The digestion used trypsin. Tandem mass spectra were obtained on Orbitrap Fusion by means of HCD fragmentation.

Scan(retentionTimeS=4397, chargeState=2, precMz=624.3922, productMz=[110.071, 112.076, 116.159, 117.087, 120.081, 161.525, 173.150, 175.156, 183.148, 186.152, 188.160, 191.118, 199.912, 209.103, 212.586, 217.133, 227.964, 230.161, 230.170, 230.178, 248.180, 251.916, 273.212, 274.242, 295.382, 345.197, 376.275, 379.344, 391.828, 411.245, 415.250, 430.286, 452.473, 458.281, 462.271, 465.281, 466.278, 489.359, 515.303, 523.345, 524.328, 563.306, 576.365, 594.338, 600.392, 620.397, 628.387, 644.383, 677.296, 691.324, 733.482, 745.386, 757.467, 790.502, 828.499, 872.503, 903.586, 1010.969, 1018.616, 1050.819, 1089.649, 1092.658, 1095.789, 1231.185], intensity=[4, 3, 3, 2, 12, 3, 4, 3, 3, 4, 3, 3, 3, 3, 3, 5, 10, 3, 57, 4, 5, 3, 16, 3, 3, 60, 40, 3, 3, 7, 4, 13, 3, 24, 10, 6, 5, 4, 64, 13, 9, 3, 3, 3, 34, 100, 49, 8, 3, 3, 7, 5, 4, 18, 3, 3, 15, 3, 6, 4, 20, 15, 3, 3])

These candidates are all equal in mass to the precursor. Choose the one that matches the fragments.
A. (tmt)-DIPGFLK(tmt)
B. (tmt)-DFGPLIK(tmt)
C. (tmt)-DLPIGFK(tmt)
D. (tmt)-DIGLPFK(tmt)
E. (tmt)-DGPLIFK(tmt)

D fits best.

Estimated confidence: 0.99
Assignments:
* 120.081 = imm F
* 230.170 = intact tag
* 345.197 = b1
* 376.275 = y1
* 430.286 = a2
* 458.281 = b2
* 515.303 = b3
* 523.345 = y2
* 600.392 = a4
* 620.397 = y3
* 628.387 = b4
* 733.482 = y4
* 790.502 = y5
* 872.503 = b6
* 903.586 = y6